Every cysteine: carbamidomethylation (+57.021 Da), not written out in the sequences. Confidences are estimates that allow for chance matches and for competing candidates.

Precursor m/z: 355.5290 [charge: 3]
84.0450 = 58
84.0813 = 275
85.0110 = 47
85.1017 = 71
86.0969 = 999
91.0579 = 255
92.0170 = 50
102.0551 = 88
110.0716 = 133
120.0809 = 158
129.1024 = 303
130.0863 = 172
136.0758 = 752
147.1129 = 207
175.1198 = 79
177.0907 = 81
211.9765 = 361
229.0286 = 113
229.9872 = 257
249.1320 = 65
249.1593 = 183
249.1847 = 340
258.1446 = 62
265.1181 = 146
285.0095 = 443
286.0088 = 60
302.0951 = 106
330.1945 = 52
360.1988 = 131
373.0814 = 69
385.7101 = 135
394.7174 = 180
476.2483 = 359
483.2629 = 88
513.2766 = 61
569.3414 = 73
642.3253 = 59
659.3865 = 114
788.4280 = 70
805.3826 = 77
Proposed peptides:
  LYENRIEK (0.98)
Formula: C47H77N13O15
Calculated mass: 1063.5662 Da
Mass error: -1.0 ppm
Matched intensity: 56%
Protein match: Inosine-5'-monophosphate dehydrogenase (guaB, Q9HXM5)
Organism: Pseudomonas aeruginosa
Measured neutral mass: 1063.565 Da
Labelled peaks:
84.0450  E-H2O immonium
84.0813  K-NH3 immonium
86.0969  L/I immonium
102.0551  E immonium
129.1024  y1-H2O+
130.0863  y1-NH3+
136.0758  Y immonium
147.1129  y1+
249.1593  a2+
258.1446  y2-H2O+
330.1945  y5++
385.7101  y6-H2O++
394.7174  y6++
476.2483  y7++
513.2766  internal ENRI
659.3865  y5+
788.4280  y6+

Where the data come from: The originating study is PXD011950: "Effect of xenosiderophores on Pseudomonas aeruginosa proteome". Source species: Pseudomonas aeruginosa PAO1. The study asks how Pseudomonas aeruginosa changes its proteome when it senses siderophores made by other microbes (xenosiderophores). PAO1 was grown under iron starvation with or without different xenosiderophores, and cell lysates were analysed by shotgun proteomics in biological triplicates. The sample: strain: PAO1; material: cell lysate; medium: iron-starvation medium. Cleaved with trypsin. Spectrometer: Q Exactive.